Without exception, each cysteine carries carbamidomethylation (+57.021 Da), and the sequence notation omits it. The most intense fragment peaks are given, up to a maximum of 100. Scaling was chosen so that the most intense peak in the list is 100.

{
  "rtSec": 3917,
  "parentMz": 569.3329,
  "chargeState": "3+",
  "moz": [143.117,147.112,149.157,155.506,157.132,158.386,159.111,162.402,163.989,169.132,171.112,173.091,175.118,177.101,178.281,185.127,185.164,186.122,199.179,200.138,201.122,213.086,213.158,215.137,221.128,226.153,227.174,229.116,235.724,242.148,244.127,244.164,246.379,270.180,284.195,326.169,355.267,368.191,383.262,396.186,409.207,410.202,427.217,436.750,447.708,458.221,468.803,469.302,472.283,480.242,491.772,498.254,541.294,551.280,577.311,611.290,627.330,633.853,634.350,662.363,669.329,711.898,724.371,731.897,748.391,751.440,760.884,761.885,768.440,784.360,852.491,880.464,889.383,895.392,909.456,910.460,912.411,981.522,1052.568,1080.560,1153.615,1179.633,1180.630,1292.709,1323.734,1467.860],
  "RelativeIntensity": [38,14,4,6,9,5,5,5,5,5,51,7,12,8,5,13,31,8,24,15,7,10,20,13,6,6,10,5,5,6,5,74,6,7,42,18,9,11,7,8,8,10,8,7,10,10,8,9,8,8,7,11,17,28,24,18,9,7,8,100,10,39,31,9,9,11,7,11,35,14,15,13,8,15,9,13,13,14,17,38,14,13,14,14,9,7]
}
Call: VALVGLTAETSHALVPK, 0.99
Molecular formula: C77H132N20O23
Monoisotopic mass: 1704.9774 Da
Precursor mass error: -0.3 ppm
Explained intensity: 52%
Cleavages seen: 12 of 16
From protein: Modulator of apoptosis 1 (MOAP1, Q96BY2)
Protein's organism: Homo sapiens
Order not shown by the fragments: V1-A2, S11-H12, A13-V15
Ions assigned:
a2: 143.117
y1: 147.112
int. AL-CO: 157.132
b2: 171.112
int. TA: 173.091
int. AL: 185.127
int. LV-CO: 185.164
int. LV: 213.158
int. LT: 215.137
y2-H2O: 226.153
y2: 244.164
int. LVG: 270.180
b3: 284.195
a4: 355.267
b4: 383.262
y11++: 577.311
y12++: 633.853
y12++ isotope: 634.350
y13++: 662.363
y14++: 711.898
y7: 751.440
y15++: 768.440
y8: 852.491
y9: 981.522
y10: 1052.568
y11: 1153.615
b12: 1179.633
b12 isotope: 1180.630

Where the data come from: Sample origin: Homo sapiens. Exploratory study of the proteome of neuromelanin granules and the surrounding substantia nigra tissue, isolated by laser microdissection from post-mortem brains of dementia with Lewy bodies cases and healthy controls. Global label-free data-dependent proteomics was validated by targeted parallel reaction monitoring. Protein digestion was performed with trypsin. The spectra come from Orbitrap Fusion Lumos, and fragmentation was by HCD.